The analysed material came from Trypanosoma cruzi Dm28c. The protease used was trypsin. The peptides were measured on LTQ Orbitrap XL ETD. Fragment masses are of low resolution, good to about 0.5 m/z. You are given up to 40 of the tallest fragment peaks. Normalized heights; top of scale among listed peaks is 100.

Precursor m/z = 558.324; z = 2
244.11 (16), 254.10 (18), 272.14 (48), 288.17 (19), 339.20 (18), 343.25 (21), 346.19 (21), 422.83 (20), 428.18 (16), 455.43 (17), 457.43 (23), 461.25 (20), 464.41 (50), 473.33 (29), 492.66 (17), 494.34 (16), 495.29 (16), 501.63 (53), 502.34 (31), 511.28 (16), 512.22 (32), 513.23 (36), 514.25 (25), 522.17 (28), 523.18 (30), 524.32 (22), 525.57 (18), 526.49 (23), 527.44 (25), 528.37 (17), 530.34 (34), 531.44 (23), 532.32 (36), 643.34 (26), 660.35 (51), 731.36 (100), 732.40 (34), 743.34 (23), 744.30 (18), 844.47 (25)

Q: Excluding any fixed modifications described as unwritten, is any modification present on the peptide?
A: No modification to report.

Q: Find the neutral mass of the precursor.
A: (m/z − 1.00728) × 2 = 1114.633 Da.

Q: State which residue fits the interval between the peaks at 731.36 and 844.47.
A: The gap amounts to 113.11; the matching residue is leucine or isoleucine (L/I) at residue mass 113.08.

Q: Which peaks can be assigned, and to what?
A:
244.11	a3
254.10	b3-H2O
272.14	b3
346.19	y3
422.83	y8++
461.25	y4
473.33	y9++
501.63	y10++
532.32	y5
643.34	y6-NH3
660.35	y6
731.36	y7
732.40	y7 isotope
844.47	y8

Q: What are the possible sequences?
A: IGTLAQADAKK
Probability: 0.99

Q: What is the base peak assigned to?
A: m/z 731.36 corresponds to y7, i.e. the last 7 residues (AQADAKK), charge 1+.

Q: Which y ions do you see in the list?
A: y3, y4, y5, y6, y7, y8, y9 and y10.

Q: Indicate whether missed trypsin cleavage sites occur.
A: 1 in total, after K10.

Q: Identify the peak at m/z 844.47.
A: mz=844.47; ion=y8; description=the last 8 residues (LAQADAKK), charge 1+